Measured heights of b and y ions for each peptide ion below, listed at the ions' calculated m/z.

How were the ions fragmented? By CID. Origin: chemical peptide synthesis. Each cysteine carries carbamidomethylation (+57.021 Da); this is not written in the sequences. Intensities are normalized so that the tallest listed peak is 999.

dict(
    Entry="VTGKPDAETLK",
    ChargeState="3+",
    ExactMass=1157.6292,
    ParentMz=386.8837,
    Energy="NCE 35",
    mz=[201.123,361.245,451.253,479.764,530.288,561.324,773.404],
    intensity=[278,37,19,759,999,37,333],
    ion=["b2","y3","y8(2+)","y9(2+)","y10(2+)","y5","y7"]
)

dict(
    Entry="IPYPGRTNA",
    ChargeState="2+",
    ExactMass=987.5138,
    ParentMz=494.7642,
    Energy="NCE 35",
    mz=[211.144,308.164,374.207,389.696,438.222,450.240,471.260,518.268,615.321,778.384,875.437],
    intensity=[120,160,200,390,839,340,20,60,999,280,60],
    ion=["b2","y6(2+)","b3","y7(2+)","y8(2+)","b8(2+)","b4","y5","y6","y7","y8"]
)

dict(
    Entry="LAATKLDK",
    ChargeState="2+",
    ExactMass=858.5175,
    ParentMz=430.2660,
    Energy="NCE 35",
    mz=[147.113,185.128,256.166,262.140,302.687,338.205,357.213,373.724,375.224,485.308,503.319,598.392,604.366,675.404,713.419,746.441],
    intensity=[70,350,60,30,20,539,50,539,80,40,90,30,200,999,180,220],
    ion=["y1","b2","b3","y2","y5(2+)","y6(2+)","b4","y7(2+)","y3","b5","y4","b6","y5","y6","b7","y7"]
)

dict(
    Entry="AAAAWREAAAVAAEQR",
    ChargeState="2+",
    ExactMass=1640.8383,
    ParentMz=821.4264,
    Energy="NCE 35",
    mz=[285.156,303.178,414.212,432.220,449.730,471.235,485.249,503.257,534.783,570.301,574.294,586.313,627.336,670.341,673.363,679.352,714.871,744.400,750.389,756.379,785.908,815.437,827.416,886.474,898.453,969.490,1015.517,1068.558,1139.596,1171.618,1210.633,1339.675,1467.734],
    intensity=[50,420,30,30,30,40,60,80,40,20,220,40,140,40,160,80,80,280,60,180,30,120,50,400,140,250,529,360,270,10,250,999,210],
    ion=["b4","y2","b8(2+)","y3","b9(2+)","b5","b10(2+)","y4","b11(2+)","b12(2+)","y5","y11(2+)","b6","b14(2+)","y6","y12(2+)","y13(2+)","y7","y14(2+)","b7","y15(2+)","y8","b8","y9","b9","b10","y10","b11","b12","y11","b13","b14","b15"]
)

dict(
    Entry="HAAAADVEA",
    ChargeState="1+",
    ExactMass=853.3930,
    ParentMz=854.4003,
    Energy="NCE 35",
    mz=[280.140,351.178,422.215,537.242,575.267,636.310,646.304,717.341,765.353],
    intensity=[20,60,110,360,30,979,90,20,999],
    ion=["b3","b4","b5","b6","y6","b7","y7","y8","b8"]
)